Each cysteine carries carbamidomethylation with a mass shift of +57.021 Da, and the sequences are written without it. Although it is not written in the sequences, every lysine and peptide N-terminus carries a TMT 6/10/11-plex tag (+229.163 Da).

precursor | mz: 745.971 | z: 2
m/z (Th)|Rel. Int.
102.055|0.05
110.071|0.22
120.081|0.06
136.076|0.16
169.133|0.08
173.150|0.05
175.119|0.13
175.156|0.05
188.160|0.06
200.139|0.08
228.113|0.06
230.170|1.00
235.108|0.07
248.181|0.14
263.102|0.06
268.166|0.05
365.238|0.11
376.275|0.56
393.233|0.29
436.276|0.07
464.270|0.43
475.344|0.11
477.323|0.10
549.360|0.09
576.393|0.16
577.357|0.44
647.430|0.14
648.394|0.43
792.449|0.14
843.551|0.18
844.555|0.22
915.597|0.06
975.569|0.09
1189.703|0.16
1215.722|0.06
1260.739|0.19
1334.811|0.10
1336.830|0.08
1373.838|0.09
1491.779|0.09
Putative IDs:
1) YALAPVATVK - 99%
Monoisotopic mass: 1489.9274 Da; Share of listed intensity explained: 63%; Backbone bonds with an ion: 8 of 9; Protein match: Gastric triacylglycerol lipase (LIPF, P07098); Residues: 196-205; Organism: Homo sapiens; Cleavage: one end was not made by the enzyme; Residues whose order the peaks leave open: P5-V6
Explained peaks:
tag ion 230.17
y1 376.28
b3 577.36
b4 648.39
b2 464.27
b1 393.23
y6 843.55
immonium Y 136.08
y3 576.39
y4 647.43
a1 365.24
y2 475.34
a3 549.36
a2 436.28
internal-APV 268.17

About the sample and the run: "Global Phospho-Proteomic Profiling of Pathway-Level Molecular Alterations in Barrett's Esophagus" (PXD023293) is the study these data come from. The sample was taken from Homo sapiens. Conditions of this sample: material: esophageal biopsy; multiplexed: Barrett's esophagus, paired adjacent normal and non-Barrett's control biopsies. Digested with trypsin. Acquired on Q Exactive HF-X. The peak lists were processed by MaxQuant, which moves fragments of known charge to their 1+ m/z.